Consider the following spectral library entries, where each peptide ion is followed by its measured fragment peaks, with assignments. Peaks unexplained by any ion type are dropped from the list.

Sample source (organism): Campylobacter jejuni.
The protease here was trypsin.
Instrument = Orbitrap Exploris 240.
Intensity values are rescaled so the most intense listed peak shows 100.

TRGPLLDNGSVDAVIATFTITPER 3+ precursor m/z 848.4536
175.119 30 y1
187.072 8 DA internal
187.144 12 TI-28 internal
215.139 10 TI internal
249.125 8 TF internal
258.157 9 b2
268.166 12 GPL internal
286.140 12 VDA internal
359.156 8 GSVD internal
384.188 11 y3-17
401.214 44 y3
502.260 32 y4
604.308 9 b12-18^2
604.807 10 b12-18^2+i
613.311 61 b12^2
615.346 36 y5
638.398 21 b6
639.824 15 b13-18^2
648.830 57 b13^2
689.362 8 b14-18^2
689.853 16 b14-17^2
698.365 17 b14^2
698.866 21 b14^2+i
716.394 79 y6
753.425 20 b7
863.462 63 y7
924.496 11 b9
964.511 100 y8
1011.515 14 b10
1035.547 98 y9
1110.595 8 b11
1130.625 22 y10-18
1148.630 75 y10
1225.617 19 b12
1247.707 9 y11
1296.652 40 b13
1367.731 14 a14
1395.724 52 b14
Conf.: 0.99

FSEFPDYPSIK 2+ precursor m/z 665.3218
207.113 30 a2
217.097 31 b2-18
235.108 22 b2
242.186 12 y2-18
346.140 47 b3-18
364.151 18 b3
376.151 10 PDY internal
410.215 12 y7^2
444.281 44 y4
607.345 36 y5
704.362 8 y6-18
819.423 100 y7
966.495 25 y8
1182.564 9 y10
Conf.: 0.99

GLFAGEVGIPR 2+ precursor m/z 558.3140
171.113 16 b2
272.172 20 y2
318.182 23 b3
442.277 42 y4
541.341 17 y5
670.386 22 y6
727.411 100 y7
798.450 57 y8
945.515 23 y9
946.521 26 y9+i
Conf.: 0.99